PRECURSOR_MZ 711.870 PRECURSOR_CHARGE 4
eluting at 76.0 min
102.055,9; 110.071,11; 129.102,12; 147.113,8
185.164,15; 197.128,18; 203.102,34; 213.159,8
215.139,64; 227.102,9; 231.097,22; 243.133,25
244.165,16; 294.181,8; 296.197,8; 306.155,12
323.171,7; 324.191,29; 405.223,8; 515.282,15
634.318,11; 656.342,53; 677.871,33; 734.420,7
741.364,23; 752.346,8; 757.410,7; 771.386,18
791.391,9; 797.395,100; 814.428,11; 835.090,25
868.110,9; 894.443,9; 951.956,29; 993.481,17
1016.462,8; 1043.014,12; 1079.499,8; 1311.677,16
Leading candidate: EIVLPAHVEESVTEPEAEKELPSSPK (prob. 0.90)
Modifications: none | Calculated monoisotopic mass: 2843.4440 Da | Bond coverage: 12 of 25 | Precursor neutral mass: 2843.451 Da | Stretches of unproven order: E1-I2, P5-A6, E9-V12, T13-E14, P15-K19, E20-L21, P22-S24
Peak annotations:
102.055,9 [a1]; 110.071,11 [imm. H]; 129.102,12 [y1-H2O]; 147.113,8 [y1]
185.164,15 [internal-IV-CO]; 197.128,18 [n/a]; 203.102,34 [internal-TE-CO]; 213.159,8 [internal-IV]
215.139,64 [a2]; 227.102,9 [internal-EP]; 231.097,22 [internal-TE]; 243.133,25 [b2]
244.165,16 [y2]; 294.181,8 [n/a]; 296.197,8 [n/a]; 306.155,12 [internal-PAH]
323.171,7 [n/a]; 324.191,29 [b3-H2O]; 405.223,8 [internal-PAHV]; 515.282,15 [y5]
634.318,11 [n/a]; 656.342,53 [y12^2]; 677.871,33 [n/a]; 734.420,7 [n/a]
741.364,23 [y20^3]; 752.346,8 [n/a]; 757.410,7 [y7]; 771.386,18 [y14^2]
791.391,9 [n/a]; 797.395,100 [y22^3]; 814.428,11 [n/a]; 835.090,25 [y23^3]
868.110,9 [y24^3]; 894.443,9 [n/a]; 951.956,29 [n/a]; 993.481,17 [y18^2]
1016.462,8 [n/a]; 1043.014,12 [y19^2]; 1079.499,8 [n/a]; 1311.677,16 [y12]

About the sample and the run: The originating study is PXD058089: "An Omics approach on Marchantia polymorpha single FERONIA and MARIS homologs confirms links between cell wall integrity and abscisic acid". Source organism: Marchantia polymorpha. Conditions of this sample: run type: fraction series; material: thallus with rhizoids; pooled conditions: Tak-1, Tak-2, Mpfer-1, Mpmri-1; extract: strong cation exchange fractionation; fraction: SCX fraction 7. The digest was prepared with trypsin. MS/MS on Q Exactive Plus, fragmentation by HCD.